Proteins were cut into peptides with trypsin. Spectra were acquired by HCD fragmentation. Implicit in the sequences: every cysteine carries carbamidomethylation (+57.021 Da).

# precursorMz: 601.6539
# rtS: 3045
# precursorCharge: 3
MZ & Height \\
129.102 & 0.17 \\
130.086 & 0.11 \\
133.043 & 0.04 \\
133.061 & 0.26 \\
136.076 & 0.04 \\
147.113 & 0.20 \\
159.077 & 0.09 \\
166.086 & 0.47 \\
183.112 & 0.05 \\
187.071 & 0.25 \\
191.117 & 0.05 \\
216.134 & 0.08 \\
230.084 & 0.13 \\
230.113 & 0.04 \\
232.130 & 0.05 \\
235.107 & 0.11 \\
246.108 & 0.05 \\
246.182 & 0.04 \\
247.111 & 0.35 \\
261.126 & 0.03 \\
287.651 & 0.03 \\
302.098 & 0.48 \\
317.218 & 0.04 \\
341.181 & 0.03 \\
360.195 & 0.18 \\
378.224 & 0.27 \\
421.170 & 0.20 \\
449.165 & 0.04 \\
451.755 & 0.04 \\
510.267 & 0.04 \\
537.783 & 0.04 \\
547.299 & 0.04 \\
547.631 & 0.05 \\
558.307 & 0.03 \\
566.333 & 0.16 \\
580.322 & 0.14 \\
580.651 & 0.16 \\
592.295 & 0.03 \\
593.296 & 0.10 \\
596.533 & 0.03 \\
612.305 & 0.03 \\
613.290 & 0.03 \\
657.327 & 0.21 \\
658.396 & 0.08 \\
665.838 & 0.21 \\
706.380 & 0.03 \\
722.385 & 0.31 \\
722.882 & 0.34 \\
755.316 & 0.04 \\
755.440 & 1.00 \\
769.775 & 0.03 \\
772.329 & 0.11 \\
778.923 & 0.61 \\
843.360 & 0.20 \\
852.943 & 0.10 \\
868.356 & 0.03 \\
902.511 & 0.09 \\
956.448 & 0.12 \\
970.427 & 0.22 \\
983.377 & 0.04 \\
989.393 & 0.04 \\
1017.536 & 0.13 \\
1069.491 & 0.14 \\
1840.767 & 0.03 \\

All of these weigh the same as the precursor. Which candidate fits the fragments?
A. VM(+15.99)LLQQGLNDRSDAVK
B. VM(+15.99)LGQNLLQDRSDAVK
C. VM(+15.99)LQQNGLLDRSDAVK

The answer is A. Matching b and y ions: 10 for A, 7 for B and 7 for C.

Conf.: very high
Annotated peaks: 129.102 is y1-H2O | 130.086 is y1-NH3 | 147.113 is y1 | 183.112 is b2-CH4SO | 246.182 is y2 | 247.111 is b2 | 317.218 is y3 | 360.195 is b3 | 537.783 is y10++ | 580.322 is prec-CH4SO+++ | 580.651 is prec-CH4SO+++ iso1 | 593.296 is y11-NH3++ | 657.327 is y12-NH3++ | 665.838 is y12++ | 722.385 is y13++ | 722.882 is y13++ iso1 | 778.923 is y14++ | 1017.536 is y9